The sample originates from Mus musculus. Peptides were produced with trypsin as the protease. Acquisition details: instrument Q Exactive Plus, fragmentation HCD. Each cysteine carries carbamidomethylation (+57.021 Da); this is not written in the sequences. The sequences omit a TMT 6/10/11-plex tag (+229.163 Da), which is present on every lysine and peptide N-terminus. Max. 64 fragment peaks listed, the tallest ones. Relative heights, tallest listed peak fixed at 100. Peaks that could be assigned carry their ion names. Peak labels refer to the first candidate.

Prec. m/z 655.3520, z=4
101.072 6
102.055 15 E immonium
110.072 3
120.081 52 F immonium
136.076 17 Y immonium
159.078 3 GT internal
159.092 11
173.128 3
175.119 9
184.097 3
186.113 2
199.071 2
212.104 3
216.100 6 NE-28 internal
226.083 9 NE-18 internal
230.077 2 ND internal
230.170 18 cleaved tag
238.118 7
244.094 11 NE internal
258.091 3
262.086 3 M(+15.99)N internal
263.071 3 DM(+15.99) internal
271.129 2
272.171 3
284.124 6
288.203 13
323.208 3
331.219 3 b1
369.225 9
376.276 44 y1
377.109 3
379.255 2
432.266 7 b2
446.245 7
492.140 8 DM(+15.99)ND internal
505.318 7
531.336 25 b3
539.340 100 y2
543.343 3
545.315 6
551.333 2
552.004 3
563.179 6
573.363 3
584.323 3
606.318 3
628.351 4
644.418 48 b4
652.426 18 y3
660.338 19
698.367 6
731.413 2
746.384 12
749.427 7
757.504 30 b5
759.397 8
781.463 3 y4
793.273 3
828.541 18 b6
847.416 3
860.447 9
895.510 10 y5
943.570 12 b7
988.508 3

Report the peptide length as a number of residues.
Length: 19 residues.

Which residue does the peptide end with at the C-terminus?
K, that is, lysine.

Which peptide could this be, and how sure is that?
* TTVLLADM(+15.99)NDFGTVNEIYK: confident, 99%

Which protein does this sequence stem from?
2-iminobutanoate/2-iminopropanoate deaminase (Rida, P52760), residues 79 to 97.

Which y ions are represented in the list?
y1, y2, y3, y4 and y5.

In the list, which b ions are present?
b1, b2, b3, b4, b5, b6 and b7.